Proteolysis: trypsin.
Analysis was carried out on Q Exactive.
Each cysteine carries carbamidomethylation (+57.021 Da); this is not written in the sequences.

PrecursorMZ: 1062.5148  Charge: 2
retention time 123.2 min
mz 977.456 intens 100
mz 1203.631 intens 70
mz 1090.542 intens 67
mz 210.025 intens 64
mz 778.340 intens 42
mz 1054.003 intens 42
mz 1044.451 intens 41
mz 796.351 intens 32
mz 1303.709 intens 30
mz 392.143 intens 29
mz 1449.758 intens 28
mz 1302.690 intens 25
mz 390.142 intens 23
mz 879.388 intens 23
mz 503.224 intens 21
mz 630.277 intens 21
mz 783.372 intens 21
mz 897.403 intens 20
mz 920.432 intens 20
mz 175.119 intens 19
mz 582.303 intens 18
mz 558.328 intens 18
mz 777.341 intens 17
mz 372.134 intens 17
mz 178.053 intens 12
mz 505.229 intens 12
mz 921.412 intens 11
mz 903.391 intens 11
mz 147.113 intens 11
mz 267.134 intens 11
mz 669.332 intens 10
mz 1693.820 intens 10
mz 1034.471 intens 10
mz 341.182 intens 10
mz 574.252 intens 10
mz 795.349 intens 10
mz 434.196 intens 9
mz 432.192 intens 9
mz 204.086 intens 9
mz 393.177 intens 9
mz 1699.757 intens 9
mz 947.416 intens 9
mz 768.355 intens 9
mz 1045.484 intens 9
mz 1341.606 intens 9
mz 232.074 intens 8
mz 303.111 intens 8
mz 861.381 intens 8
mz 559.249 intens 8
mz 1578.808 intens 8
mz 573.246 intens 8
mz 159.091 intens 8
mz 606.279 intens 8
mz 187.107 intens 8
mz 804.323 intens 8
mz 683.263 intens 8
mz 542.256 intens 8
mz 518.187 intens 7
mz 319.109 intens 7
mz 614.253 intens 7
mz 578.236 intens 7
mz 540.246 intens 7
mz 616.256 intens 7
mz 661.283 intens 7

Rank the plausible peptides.
SGTGQDEFVIIGHNSPFYR (99%)

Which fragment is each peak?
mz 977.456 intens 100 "y8"
mz 1203.631 intens 70 "y10"
mz 1090.542 intens 67 "y9"
mz 210.025 intens 64 "?"
mz 778.340 intens 42 "?"
mz 1054.003 intens 42 "precursor-NH3++"
mz 1044.451 intens 41 "?"
mz 796.351 intens 32 "?"
mz 1303.709 intens 30 "?"
mz 392.143 intens 29 "internal DEF"
mz 1449.758 intens 28 "y12"
mz 1302.690 intens 25 "y11"
mz 390.142 intens 23 "?"
mz 879.388 intens 23 "?"
mz 503.224 intens 21 "?"
mz 630.277 intens 21 "?"
mz 783.372 intens 21 "y6"
mz 897.403 intens 20 "?"
mz 920.432 intens 20 "y7"
mz 175.119 intens 19 "y1"
mz 582.303 intens 18 "y4"
mz 558.328 intens 18 "?"
mz 777.341 intens 17 "?"
mz 372.134 intens 17 "?"
mz 178.053 intens 12 "?"
mz 505.229 intens 12 "?"
mz 921.412 intens 11 "?"
mz 903.391 intens 11 "b9-H2O"
mz 147.113 intens 11 "?"
mz 267.134 intens 11 "?"
mz 669.332 intens 10 "y5"
mz 1693.820 intens 10 "y14"
mz 1034.471 intens 10 "b10"
mz 341.182 intens 10 "?"
mz 574.252 intens 10 "?"
mz 795.349 intens 10 "?"
mz 434.196 intens 9 "?"
mz 432.192 intens 9 "?"
mz 204.086 intens 9 "?"
mz 393.177 intens 9 "?"
mz 1699.757 intens 9 "?"
mz 947.416 intens 9 "?"
mz 768.355 intens 9 "?"
mz 1045.484 intens 9 "?"
mz 1341.606 intens 9 "?"
mz 232.074 intens 8 "?"
mz 303.111 intens 8 "?"
mz 861.381 intens 8 "?"
mz 559.249 intens 8 "?"
mz 1578.808 intens 8 "y13"
mz 573.246 intens 8 "?"
mz 159.091 intens 8 "?"
mz 606.279 intens 8 "?"
mz 187.107 intens 8 "?"
mz 804.323 intens 8 "b8-H2O"
mz 683.263 intens 8 "?"
mz 542.256 intens 8 "?"
mz 518.187 intens 7 "?"
mz 319.109 intens 7 "?"
mz 614.253 intens 7 "?"
mz 578.236 intens 7 "?"
mz 540.246 intens 7 "?"
mz 616.256 intens 7 "?"
mz 661.283 intens 7 "?"

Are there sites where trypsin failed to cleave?
No site was missed.

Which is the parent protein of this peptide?
GH20802p (Dmel\CG2233, Q9W3L4), residues 327 to 345.

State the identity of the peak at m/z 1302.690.
Peak m/z 1302.690 -> y11: the last 11 residues (VIIGHNSPFYR), charge 1+.

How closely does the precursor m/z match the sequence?
The error is +3.7 ppm, given a calculated m/z of 1062.5109.